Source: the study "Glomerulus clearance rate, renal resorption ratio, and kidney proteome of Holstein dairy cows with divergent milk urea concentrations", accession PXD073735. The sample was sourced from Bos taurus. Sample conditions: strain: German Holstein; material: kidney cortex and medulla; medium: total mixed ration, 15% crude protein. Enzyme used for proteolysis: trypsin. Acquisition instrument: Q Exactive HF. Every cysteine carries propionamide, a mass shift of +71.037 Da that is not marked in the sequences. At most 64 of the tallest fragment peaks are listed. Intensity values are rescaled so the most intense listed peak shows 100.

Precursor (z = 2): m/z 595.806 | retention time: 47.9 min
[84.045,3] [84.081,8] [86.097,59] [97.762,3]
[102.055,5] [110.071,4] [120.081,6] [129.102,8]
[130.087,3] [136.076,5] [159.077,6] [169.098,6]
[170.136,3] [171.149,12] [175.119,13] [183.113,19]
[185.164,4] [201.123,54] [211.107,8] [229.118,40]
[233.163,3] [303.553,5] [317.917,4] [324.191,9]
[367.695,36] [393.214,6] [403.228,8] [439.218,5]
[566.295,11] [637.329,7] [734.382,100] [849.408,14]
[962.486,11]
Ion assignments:
175.12 y1
403.23 y3
566.30 y4
637.33 y5
734.38 y6
367.70 y6^2
849.41 y7
962.49 y8
229.12 b2
211.11 b2-H2O
324.19 b3-H2O
439.22 b4-H2O
102.06 a1
201.12 a2
169.10 int PA
84.05 E-H2O immonium
86.10 L/I immonium
136.08 Y immonium
Best candidate: EVLDPAYVER (99%)
Backbone bonds with an ion: 7 of 9
From protein: Nondiscriminating glutamyl-tRNA synthetase EARS2, mitochondrial (EARS2, G3N260)
Observed mass: 1189.597 Da
Order not shown by the fragments: E1-V2, V8-E9